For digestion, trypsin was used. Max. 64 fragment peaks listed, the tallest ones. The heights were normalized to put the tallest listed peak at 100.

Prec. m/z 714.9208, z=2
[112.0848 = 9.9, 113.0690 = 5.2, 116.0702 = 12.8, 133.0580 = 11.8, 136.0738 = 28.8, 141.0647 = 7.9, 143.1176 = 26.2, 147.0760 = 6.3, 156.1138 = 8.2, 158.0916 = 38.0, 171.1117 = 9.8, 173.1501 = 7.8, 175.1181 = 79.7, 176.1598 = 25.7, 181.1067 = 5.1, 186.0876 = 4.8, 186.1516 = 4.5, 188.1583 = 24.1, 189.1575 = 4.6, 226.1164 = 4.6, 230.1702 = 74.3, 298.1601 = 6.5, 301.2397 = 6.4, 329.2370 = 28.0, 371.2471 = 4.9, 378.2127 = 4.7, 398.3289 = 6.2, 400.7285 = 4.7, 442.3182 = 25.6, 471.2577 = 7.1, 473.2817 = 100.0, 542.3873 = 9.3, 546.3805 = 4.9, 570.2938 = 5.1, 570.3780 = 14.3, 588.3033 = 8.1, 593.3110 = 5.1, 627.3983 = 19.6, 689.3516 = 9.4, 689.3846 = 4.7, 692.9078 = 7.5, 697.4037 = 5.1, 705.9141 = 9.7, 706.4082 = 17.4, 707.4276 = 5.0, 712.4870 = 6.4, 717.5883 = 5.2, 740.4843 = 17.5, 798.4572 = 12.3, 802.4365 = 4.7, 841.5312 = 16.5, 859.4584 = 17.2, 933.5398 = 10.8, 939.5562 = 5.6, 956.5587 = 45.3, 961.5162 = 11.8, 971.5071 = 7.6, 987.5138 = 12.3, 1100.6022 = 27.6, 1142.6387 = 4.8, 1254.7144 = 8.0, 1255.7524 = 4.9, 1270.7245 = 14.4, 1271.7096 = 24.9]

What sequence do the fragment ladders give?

From precursor m/z 714.9208 and charge 2+, the neutral mass comes to 1427.827 Da.

Starting from water plus a proton (19.018), the y series reads from the C-terminus:
y1 175.1181: +156.1003 = R
y? 473.2817: +298.1636 = an unassigned stretch
y? 588.3033: +115.0216 = D
y? 689.3516: +101.0483 = T
y? 802.4365: +113.0849 = L/I
y? 859.4584: +57.0219 = G
y? 987.5138: +128.0554 = Q
y? 1100.6022: +113.0884 = L/I
Mass difference, last y ion to MH+: 328.23 = V with the terminal +229.16

b ladder as read from the N-terminus, with a proton (1.007) as the base:
b1 329.2370: +328.2297 = V with the terminal +229.16
b2 442.3182: +113.0812 = L/I
b3 570.3780: +128.0598 = Q
b4 627.3983: +57.0203 = G
b5 740.4843: +113.0860 = L/I
b6 841.5312: +101.0469 = T
b7 956.5587: +115.0275 = D
b? 1254.7144: +298.1557 = an unassigned stretch
Delta (MH+ - H2O - last b): 156.11 = R

Sequence with mass gaps: (tmt)-VLQGLTD[gap 298.1557]R. I and L are not distinguished.

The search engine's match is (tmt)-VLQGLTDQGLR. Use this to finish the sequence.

Gap 298.1557 -> QGL (298.164)
Peptide mass: 1427.830 Da (calculated).

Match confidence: 99%
Fragment assignments: immonium R-NH3 (112.0848) | int. GL-CO (143.1176) | y1-NH3+ (158.0916) | int. GL (171.1117) | y1+ (175.1181) | int. QG (186.0876) | intact tag (230.1702) | a1+ (301.2397) | b1+ (329.2370) | b2+ (442.3182) | y4+ (473.2817) | a3+ (542.3873) | y5-H2O+ (570.2938) | b3+ (570.3780) | y5+ (588.3033) | b4+ (627.3983) | y6+ (689.3516) | p-H2O++ (705.9141) | p-NH3++ (706.4082) | a5+ (712.4870) | b5+ (740.4843) | y7+ (802.4365) | b6+ (841.5312) | y8+ (859.4584) | b7+ (956.5587) | y9+ (987.5138) | y10+ (1100.6022) | b10+ (1254.7144)